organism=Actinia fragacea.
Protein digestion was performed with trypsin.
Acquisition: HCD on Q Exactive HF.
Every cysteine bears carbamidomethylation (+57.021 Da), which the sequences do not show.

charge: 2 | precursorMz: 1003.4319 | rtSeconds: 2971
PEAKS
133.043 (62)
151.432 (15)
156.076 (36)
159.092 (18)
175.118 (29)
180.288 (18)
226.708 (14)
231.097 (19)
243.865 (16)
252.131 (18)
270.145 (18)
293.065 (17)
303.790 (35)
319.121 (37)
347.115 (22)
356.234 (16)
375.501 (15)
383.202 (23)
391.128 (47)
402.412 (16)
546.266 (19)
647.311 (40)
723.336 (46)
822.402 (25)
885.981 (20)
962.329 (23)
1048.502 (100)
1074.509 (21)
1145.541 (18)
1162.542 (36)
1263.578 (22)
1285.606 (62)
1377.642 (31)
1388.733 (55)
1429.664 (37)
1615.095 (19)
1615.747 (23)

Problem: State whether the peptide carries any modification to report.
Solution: No modification to report.

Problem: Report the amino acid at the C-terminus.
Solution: Histidine (H)

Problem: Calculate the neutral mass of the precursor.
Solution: In daltons, 2004.849, from (m/z − 1.00728) × 2.

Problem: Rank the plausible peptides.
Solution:
* TECWGSPNGQEITYNLH (prob. 99%)

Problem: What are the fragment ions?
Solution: {"immonium C(cam)": 133.043, "y11": 1285.606, "b3": 391.128, "y5": 647.311, "y13": 1429.664, "y1": 156.076, "y14": 1615.747, "y3": 383.202, "y9": 1074.509, "b2": 231.097, "y4": 546.266, "immonium W": 159.092}

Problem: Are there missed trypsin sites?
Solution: No site was missed.

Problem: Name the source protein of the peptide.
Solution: Uncharacterized protein LOC116305510 (LOC116305510, A0A6P8IZY8, Actinia tenebrosa), residues 202 to 218; number of other genes with the same peptide: 1.

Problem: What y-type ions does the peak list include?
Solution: y1, y3, y4, y5, y9, y11, y13 and y14.

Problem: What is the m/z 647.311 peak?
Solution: mz=647.311; ion=y5; description=the last 5 residues (TYNLH), charge 1+